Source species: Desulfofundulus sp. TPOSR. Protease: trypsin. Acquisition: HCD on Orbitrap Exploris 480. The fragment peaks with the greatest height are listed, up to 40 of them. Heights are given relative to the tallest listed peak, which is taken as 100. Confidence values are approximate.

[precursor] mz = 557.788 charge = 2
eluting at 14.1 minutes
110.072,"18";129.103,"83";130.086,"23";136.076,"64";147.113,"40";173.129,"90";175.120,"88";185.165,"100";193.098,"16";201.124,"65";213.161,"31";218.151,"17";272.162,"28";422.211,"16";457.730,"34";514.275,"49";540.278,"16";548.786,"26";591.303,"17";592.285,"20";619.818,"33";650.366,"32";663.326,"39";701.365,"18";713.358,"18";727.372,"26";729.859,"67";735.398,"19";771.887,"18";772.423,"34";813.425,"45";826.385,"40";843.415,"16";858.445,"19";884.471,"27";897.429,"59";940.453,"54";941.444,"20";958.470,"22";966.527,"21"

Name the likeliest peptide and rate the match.
SLAYAYRDR
How sure: 99%

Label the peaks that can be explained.
175.12 y(1) +R, 843.42 y(6), 422.21 y(6)^2+, 457.73 y(7)^2+ +A, 514.28 y(8)^2+ +L, 201.12 b(2) +SL, 272.16 b(3) +A, 940.45 b(8), 591.30 y(4)-18, 592.29 y(4)-17, 663.33 y(5)-17, 826.39 y(6)-17, 897.43 y(7)-17, 173.13 a(2), 548.79 precursor-18^2+, 136.08 imm Y

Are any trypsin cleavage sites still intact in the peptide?
It contains 1, located after R7.